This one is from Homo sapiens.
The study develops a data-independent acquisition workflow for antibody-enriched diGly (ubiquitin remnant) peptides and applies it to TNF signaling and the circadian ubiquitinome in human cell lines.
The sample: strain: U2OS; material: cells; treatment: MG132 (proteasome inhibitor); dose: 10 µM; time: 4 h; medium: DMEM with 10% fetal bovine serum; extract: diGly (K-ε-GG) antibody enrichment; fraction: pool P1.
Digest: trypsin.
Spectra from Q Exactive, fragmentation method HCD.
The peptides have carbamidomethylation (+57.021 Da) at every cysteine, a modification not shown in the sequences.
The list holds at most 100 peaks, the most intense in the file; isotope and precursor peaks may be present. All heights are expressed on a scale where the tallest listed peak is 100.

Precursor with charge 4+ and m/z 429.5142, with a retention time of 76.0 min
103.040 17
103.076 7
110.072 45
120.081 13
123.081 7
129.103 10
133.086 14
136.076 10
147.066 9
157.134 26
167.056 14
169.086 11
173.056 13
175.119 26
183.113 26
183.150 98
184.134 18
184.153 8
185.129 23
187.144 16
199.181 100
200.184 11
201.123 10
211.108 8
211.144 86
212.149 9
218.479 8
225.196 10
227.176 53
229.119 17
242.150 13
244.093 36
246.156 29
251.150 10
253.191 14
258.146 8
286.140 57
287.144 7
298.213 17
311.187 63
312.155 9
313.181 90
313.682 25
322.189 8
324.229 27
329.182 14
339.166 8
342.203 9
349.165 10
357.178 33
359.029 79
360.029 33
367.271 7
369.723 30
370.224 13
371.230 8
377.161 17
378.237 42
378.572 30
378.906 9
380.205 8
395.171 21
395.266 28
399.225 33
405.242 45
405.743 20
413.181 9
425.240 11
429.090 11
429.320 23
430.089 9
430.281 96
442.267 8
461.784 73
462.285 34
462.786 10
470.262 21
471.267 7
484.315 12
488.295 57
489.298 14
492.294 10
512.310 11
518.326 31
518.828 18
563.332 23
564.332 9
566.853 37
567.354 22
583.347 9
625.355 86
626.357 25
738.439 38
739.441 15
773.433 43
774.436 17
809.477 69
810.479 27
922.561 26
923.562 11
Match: LLLDGAPLIAIHK[+114.0429]AR
Reliability: very high
Modifications: a diglycine remnant of ubiquitin on K13 | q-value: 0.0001 | Source protein: Haloacid dehalogenase-like hydrolase domain-containing protein 2 (HDHD2, Q9H0R4) | Position in protein: 133-147 | Residues the ladder does not order: L3-G5
Assignments: 110.072: imm. H, 157.134: int IA-CO, 173.056: int DG, 175.119: y1, 183.150: int PL-CO, 184.153: int PL-CO 13C, 185.129: int IA, 199.181: a2, 200.184: a2 13C, 201.123: int LD-CO, 211.144: int PL, 212.149: int PL 13C, 227.176: b2, 229.119: int LD, 244.093: int DGA, 246.156: y2, 251.150: int IH, 286.140: int LDG, 287.144: int LDG 13C, 298.213: int LIA, 313.181: y4^2, 313.682: y4^2 13C, 322.189: int AIH, 324.229: int PLI, 342.203: int LLD, 357.178: int LDGA, 369.723: y5^2, 370.224: y5^2 13C, 378.237: y9^3, 378.572: y9^3 13C, 378.906: y9^3 13C2, 380.205: int HK[+114.0429], 395.266: int APLI, 399.225: int LLDG, 405.242: y6^2, 405.743: y6^2 13C, 461.784: y7^2, 462.285: y7^2 13C, 462.786: y7^2 13C2, 484.315: a5, 488.295: y3, 489.298: y3 13C, 512.310: b5, 518.326: y8^2, 518.828: y8^2 13C, 566.853: y9^2, 567.354: y9^2 13C, 583.347: b6, 625.355: y4, 626.357: y4 13C, 738.439: y5, 739.441: y5 13C, 809.477: y6, 810.479: y6 13C, 922.561: y7, 923.562: y7 13C